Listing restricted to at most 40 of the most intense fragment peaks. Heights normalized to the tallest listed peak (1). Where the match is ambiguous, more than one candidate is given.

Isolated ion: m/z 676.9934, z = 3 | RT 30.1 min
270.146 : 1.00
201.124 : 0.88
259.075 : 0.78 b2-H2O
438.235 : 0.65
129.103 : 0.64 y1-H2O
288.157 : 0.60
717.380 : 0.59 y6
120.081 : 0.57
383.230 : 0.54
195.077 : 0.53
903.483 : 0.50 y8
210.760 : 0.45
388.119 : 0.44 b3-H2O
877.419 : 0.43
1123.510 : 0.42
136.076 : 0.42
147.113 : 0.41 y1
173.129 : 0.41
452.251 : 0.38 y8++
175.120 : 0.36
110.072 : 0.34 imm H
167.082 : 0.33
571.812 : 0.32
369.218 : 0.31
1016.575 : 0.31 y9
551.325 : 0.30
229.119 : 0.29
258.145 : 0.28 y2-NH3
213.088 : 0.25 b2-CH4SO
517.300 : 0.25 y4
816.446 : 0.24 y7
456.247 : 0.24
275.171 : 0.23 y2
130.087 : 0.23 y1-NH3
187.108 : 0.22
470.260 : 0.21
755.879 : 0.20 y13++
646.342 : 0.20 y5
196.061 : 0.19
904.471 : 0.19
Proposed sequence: EM(ox)EINDHQLSVAELEQK
Confidence in the match: confident, 99%
Modifications: oxidation on M2; Formula: C84H137N23O33S; Monoisotopic mass: 2027.9470 Da; Cleavages seen: 9 of 16; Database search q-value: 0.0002; Protein's organism: Homo sapiens; Observed mass: 2027.958 Da; Order not shown by the fragments: E1-I4, N5-Q8, L14-E15

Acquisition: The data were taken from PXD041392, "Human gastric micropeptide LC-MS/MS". The origin of the sample is Homo sapiens. Enzyme used for proteolysis: trypsin. Measurements were performed with Orbitrap Fusion Lumos as the instrument.